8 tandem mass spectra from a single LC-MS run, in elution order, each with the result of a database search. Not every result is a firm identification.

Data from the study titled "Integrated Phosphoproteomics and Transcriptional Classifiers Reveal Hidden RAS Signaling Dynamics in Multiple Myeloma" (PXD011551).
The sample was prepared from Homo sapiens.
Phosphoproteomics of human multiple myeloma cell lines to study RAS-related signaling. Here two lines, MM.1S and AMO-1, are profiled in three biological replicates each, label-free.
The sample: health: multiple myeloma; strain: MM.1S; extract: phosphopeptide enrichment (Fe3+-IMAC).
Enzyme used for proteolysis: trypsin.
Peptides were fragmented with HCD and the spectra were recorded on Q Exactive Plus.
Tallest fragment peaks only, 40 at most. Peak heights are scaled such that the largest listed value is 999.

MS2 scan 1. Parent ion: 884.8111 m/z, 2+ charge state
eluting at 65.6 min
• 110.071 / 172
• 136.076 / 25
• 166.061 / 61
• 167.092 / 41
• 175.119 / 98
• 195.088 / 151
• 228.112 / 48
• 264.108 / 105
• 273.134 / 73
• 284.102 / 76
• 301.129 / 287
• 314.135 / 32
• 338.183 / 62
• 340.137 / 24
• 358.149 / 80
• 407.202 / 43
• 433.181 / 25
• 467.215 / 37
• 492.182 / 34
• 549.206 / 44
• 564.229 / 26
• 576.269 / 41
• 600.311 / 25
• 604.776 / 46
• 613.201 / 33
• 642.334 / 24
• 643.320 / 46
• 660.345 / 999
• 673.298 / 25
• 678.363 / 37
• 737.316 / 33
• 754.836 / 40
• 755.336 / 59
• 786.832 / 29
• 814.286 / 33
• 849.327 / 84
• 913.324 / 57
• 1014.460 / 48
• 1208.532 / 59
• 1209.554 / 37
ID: YHGHSM(ox)S(ph)DPGVS(ph)YR (0.45) or YHGHS(ph)M(ox)SDPGVS(ph)YR (0.45)
Localization is not certain.
Ions assigned (first sequence):
| m/z | ion |
|---|---|
| 110.071 | imm H |
| 136.076 | imm Y |
| 167.092 | internal HG-CO |
| 175.119 | y1 |
| 195.088 | internal HG |
| 273.134 | a2 |
| 301.129 | b2 |
| 338.183 | y2 |
| 340.137 | b3-H2O |
| 358.149 | b3 |
| 407.202 | y3-H3PO4 |
| 564.229 | b5-H2O |
| 660.345 | y6-H3PO4 |
| 913.324 | b8-H3PO4 |

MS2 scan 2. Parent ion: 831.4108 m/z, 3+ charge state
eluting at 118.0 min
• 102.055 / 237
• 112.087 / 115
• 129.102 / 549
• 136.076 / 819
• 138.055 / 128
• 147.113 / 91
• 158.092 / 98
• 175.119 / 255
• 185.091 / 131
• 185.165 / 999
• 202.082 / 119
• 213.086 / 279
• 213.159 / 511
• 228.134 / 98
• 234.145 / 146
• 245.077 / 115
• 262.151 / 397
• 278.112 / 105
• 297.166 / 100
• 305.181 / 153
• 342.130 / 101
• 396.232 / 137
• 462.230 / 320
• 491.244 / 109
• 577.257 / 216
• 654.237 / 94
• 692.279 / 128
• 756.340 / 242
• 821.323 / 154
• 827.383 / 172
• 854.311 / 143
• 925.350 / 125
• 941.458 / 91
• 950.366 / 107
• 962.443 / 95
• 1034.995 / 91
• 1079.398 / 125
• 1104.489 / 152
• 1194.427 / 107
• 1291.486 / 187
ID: LVINSGNGAVEDRKPS(ph)GLNGEASK (0.70) or LVINS(ph)GNGAVEDRKPSGLNGEASK (0.20)
Localization is not certain.
Protein's organism: Homo sapiens
Ions assigned (first sequence):
| m/z | ion |
|---|---|
| 102.055 | imm E |
| 112.087 | imm R-NH3 |
| 129.102 | y1-H2O |
| 147.113 | y1 |
| 185.165 | a2 |
| 213.159 | b2 |
| 228.134 | internal GAV |
| 234.145 | y2 |
| 305.181 | y3 |
| 491.244 | y5 |
| 941.458 | y10-H3PO4 |
| 1034.995 | y21-H3PO4²⁺ |

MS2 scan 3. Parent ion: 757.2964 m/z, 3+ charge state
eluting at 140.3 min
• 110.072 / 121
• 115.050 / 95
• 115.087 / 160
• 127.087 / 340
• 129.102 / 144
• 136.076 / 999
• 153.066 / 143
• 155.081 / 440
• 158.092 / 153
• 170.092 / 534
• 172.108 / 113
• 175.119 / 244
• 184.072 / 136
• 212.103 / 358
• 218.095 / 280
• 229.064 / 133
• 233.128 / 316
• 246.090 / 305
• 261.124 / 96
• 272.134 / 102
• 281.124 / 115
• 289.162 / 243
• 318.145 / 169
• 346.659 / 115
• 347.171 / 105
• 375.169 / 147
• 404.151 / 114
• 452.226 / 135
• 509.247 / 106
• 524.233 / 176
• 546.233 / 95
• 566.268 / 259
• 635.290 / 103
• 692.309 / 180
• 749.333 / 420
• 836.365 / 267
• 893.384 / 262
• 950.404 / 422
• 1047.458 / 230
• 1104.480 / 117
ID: NMGGPYGGGNYGPGGSGGS(ph)GGYGGR (0.99)
Bonds covered: 6 of 24 | Protein's organism: Homo sapiens
Ions assigned:
| m/z | ion |
|---|---|
| 115.050 | internal GG |
| 127.087 | internal GP-CO |
| 136.076 | imm Y |
| 155.081 | internal GP |
| 158.092 | y1-NH3 |
| 175.119 | y1 |
| 212.103 | internal GGP |
| 218.095 | a2 |
| 229.064 | b2-NH3 |
| 233.128 | internal PY-CO |
| 246.090 | b2 |
| 261.124 | internal PY |
| 272.134 | y3-NH3 |
| 289.162 | y3 |
| 318.145 | y7-H3PO4²⁺ |
| 346.659 | y8-H3PO4²⁺ |
| 375.169 | y9-H3PO4²⁺ |
| 452.226 | y4 |
| 509.247 | y5 |
| 524.233 | y13-H3PO4²⁺ |
| 546.233 | internal PYGGGN |
| 566.268 | y6 |
| 635.290 | y7-H3PO4 |
| 692.309 | y8-H3PO4 |
| 749.333 | y9-H3PO4 |
| 836.365 | y10-H3PO4 |
| 893.384 | y11-H3PO4 |
| 950.404 | y12-H3PO4 |
| 1047.458 | y13-H3PO4 |
| 1104.480 | y14-H3PO4 |

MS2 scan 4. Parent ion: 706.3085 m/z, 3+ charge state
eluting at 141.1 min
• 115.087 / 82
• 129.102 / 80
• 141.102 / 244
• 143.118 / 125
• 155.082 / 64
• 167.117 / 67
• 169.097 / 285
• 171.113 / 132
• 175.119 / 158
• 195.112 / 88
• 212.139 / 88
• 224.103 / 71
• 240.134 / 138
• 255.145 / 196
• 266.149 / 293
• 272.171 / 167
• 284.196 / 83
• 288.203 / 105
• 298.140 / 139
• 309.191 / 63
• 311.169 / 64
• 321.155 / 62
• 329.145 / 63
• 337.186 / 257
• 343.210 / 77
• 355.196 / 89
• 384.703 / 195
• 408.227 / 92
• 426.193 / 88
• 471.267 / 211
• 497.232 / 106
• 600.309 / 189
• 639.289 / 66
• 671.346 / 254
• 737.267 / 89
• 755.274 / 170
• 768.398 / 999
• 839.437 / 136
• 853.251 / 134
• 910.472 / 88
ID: GPS(ph)PSS(ph)PTPPAAAAPAEQAPR (0.50) or GPS(ph)PSSPT(ph)PPAAAAPAEQAPR (0.15) or GPSPSS(ph)PT(ph)PPAAAAPAEQAPR (0.15) or GPS(ph)PS(ph)SPTPPAAAAPAEQAPR (0.15)
Localization is not certain.
Protein's organism: Homo sapiens
Ions assigned (first sequence):
| m/z | ion |
|---|---|
| 141.102 | internal PA-CO |
| 155.082 | b2 |
| 167.117 | internal PP-CO |
| 169.097 | internal PA |
| 175.119 | y1 |
| 195.112 | internal PP |
| 224.103 | b3-H3PO4 |
| 240.134 | internal PAA |
| 255.145 | y2-NH3 |
| 266.149 | internal PPA |
| 272.171 | y2 |
| 298.140 | internal PAE |
| 311.169 | internal PAAA |
| 321.155 | b4-H3PO4 |
| 329.145 | internal AEQ |
| 337.186 | internal PPAA |
| 343.210 | y3 |
| 384.703 | y7²⁺ |
| 408.227 | internal PPAAA |
| 471.267 | y4 |
| 497.232 | internal PAEQA |
| 600.309 | y5 |
| 671.346 | y6 |
| 768.398 | y7 |
| 839.437 | y8 |
| 853.251 | b8-H2O |
| 910.472 | y9 |

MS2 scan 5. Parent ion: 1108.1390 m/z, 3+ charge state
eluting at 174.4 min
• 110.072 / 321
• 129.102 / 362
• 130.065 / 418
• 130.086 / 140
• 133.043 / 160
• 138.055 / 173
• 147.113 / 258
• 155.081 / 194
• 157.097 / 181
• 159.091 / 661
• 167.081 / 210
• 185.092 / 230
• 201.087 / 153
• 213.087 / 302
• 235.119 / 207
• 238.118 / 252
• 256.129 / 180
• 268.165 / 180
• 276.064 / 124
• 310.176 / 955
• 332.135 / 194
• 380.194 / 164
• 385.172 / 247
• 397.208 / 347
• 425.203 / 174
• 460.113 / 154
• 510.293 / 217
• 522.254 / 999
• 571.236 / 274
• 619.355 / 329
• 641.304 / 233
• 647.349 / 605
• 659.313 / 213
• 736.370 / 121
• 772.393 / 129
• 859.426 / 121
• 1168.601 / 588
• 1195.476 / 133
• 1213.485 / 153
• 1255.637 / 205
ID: C(cam)DDS(ph)PRTPSNTPSAEADWSPGLELHPDYK (0.70) or C(cam)DDSPRT(ph)PSNTPSAEADWSPGLELHPDYK (0.05) or C(cam)DDSPRTPSNT(ph)PSAEADWSPGLELHPDYK (0.05) or none of these (0.20)
Localization is not certain.
Protein's organism: Homo sapiens
Ions assigned (first sequence):
| m/z | ion |
|---|---|
| 110.072 | imm H |
| 129.102 | y1-H2O |
| 130.086 | y1-NH3 |
| 133.043 | a1 |
| 147.113 | y1 |
| 155.081 | internal PG |
| 157.097 | internal PS-CO |
| 159.091 | imm W |
| 167.081 | internal PS-H2O |
| 185.092 | internal PS |
| 201.087 | internal AE |
| 213.087 | internal PD |
| 235.119 | internal HP |
| 238.118 | internal PSA-H2O |
| 256.129 | internal PSA |
| 268.165 | internal PGL |
| 276.064 | b2 |
| 310.176 | y2 |
| 380.194 | internal ELH |
| 385.172 | internal PSAE |
| 397.208 | internal PGLE |
| 425.203 | y3 |
| 460.113 | b4-H3PO4 |
| 510.293 | internal PGLEL |
| 522.254 | y4 |
| 571.236 | internal PSAEAD |
| 641.304 | y5-H2O |
| 647.349 | internal PGLELH |
| 659.313 | y5 |
| 772.393 | y6 |
| 1168.601 | y10 |
| 1213.485 | b11-H3PO4 |
| 1255.637 | y11 |

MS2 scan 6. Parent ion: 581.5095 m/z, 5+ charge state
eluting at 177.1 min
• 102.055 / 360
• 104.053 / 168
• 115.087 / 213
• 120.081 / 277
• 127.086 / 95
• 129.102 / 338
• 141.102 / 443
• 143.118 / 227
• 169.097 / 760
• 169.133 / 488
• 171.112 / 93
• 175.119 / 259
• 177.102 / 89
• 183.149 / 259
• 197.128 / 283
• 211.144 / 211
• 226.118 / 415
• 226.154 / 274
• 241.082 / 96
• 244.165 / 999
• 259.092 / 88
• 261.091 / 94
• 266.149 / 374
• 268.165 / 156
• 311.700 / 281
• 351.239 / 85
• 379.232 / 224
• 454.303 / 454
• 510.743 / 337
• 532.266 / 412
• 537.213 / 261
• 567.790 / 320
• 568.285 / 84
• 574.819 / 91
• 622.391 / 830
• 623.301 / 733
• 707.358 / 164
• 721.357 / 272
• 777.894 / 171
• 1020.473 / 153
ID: AVTKRS(ph)PEAPQPVIAMEEPAVPAPLPK (0.75) or AVT(ph)KRSPEAPQPVIAMEEPAVPAPLPK (0.10)
Localization is not certain.
Protein's organism: Homo sapiens
Ions assigned (first sequence):
| m/z | ion |
|---|---|
| 102.055 | imm E |
| 104.053 | imm M |
| 129.102 | y1-H2O |
| 143.118 | a2 |
| 171.112 | b2 |
| 226.154 | y2-H2O |
| 244.165 | y2 |
| 266.149 | internal PAP |
| 268.165 | internal PAV |
| 311.700 | y6²⁺ |
| 379.232 | internal PAPL |
| 454.303 | y4 |
| 510.743 | b9²⁺ |
| 622.391 | y6 |
| 623.301 | b11²⁺ |
| 721.357 | b13²⁺ |
| 777.894 | b14²⁺ |
| 1020.473 | b9 |

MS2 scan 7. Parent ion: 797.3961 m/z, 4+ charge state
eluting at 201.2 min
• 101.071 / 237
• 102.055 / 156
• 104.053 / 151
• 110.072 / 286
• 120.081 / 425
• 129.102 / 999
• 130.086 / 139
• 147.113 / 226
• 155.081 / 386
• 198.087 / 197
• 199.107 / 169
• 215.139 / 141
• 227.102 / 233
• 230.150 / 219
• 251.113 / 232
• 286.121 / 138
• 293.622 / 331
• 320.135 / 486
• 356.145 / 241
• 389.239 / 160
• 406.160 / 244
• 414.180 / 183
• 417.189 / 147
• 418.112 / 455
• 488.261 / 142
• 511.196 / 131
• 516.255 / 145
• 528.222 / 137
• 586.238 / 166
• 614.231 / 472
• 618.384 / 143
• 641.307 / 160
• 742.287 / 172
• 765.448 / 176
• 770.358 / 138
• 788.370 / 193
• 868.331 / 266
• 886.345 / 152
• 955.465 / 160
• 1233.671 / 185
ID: (ac)-AHS(ph)PVQSGLPGMQNLKADPEELFTKLEK (0.90)
Bonds covered: 10 of 27 | Protein's organism: Homo sapiens
Ions assigned:
| m/z | ion |
|---|---|
| 101.071 | imm Q |
| 102.055 | imm E |
| 104.053 | imm M |
| 110.072 | imm H |
| 120.081 | imm F |
| 129.102 | y1-H2O |
| 130.086 | y1-NH3 |
| 147.113 | y1 |
| 155.081 | internal PG |
| 199.107 | internal PE-CO |
| 227.102 | internal PE |
| 230.150 | internal TK |
| 251.113 | b2 |
| 286.121 | internal PGM |
| 320.135 | b3-H3PO4 |
| 356.145 | internal PEE |
| 389.239 | y3 |
| 406.160 | b7-H2O²⁺ |
| 414.180 | internal PGMQ |
| 417.189 | b4-H3PO4 |
| 418.112 | b3 |
| 516.255 | b5-H3PO4 |
| 528.222 | internal PGMQN |
| 586.238 | a5 |
| 614.231 | b5 |
| 618.384 | y5 |
| 641.307 | internal PGMQNL |
| 742.287 | b6 |
| 765.448 | y6 |
| 788.370 | b8-H3PO4 |
| 868.331 | b8-H2O |
| 886.345 | b8 |
| 1233.671 | y10 |

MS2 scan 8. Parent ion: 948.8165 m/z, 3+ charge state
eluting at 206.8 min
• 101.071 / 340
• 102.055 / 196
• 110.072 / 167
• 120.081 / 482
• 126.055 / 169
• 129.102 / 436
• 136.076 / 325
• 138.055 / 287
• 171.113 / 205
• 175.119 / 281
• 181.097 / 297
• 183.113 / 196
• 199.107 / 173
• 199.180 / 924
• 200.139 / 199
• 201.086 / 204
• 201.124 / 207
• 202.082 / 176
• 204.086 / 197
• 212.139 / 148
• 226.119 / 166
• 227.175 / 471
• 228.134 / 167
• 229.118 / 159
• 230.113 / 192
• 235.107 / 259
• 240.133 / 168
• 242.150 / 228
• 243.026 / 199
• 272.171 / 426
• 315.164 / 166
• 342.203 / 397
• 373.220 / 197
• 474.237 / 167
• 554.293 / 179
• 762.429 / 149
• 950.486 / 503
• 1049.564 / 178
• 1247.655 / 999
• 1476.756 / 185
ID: LLDFGS(ph)LSNLQVTQPTVGMNFKTPR isolated at M+1 (0.90)
Bonds covered: 10 of 24
Ions assigned:
| m/z | ion |
|---|---|
| 101.071 | imm Q |
| 120.081 | imm F |
| 171.113 | internal PT-CO |
| 175.119 | y1 |
| 181.097 | internal PT-H2O |
| 183.113 | internal LS-H2O |
| 199.107 | internal PT |
| 199.180 | a2 |
| 200.139 | internal NL-CO |
| 201.124 | internal LS |
| 202.082 | internal SN |
| 226.119 | internal QP |
| 227.175 | b2 |
| 228.134 | internal NL |
| 229.118 | internal LD |
| 230.113 | internal TQ |
| 242.150 | internal LQ |
| 272.171 | y2 |
| 315.164 | internal LSN |
| 342.203 | b3 |
| 373.220 | y3 |
| 762.429 | y6 |
| 950.486 | y8 |
| 1049.564 | y9 |
| 1247.655 | y11 |
| 1476.756 | y13 |